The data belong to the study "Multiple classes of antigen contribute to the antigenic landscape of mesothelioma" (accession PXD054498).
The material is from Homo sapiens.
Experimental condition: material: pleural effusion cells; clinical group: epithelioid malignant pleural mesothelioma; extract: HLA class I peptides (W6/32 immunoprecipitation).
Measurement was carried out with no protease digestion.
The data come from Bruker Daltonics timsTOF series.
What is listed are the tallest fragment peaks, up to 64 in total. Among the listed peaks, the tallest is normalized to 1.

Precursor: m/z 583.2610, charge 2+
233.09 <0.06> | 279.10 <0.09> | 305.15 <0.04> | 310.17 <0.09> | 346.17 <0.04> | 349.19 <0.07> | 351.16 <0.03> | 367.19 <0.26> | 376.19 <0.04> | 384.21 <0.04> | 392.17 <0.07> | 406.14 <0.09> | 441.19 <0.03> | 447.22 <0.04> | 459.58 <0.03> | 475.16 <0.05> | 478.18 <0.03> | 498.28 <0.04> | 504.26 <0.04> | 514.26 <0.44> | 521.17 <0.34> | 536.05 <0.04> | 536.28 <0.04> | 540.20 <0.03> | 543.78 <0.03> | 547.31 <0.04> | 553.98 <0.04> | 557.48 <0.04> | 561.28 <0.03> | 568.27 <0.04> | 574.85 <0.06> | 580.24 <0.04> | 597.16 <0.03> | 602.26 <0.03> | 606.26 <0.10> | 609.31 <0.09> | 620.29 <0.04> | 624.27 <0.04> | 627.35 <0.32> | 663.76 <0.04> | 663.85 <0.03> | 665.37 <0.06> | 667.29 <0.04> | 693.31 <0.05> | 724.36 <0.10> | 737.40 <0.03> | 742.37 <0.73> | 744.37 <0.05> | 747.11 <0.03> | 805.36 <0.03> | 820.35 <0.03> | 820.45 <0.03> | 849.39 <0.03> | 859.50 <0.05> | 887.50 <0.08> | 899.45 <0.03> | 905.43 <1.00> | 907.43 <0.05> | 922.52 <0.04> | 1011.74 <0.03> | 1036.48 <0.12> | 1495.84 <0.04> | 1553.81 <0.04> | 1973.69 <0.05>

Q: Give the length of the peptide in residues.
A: Number of residues: 9.

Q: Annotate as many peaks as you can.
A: y2 (310.17) | y4 (514.26) | y5 (627.35) | y6 (742.37) | y7 (905.43) | y8 (1036.48) | y3-H2O (349.19) | y6-H2O (724.36) | b3-H2O (406.14) | b4-H2O (521.17) | a2 (233.09) | int(YD) (279.10) | int(DIF) (376.19) | int(YDI) (392.17)

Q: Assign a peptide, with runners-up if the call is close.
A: EMYDIFGKY
Conf.: high, 99%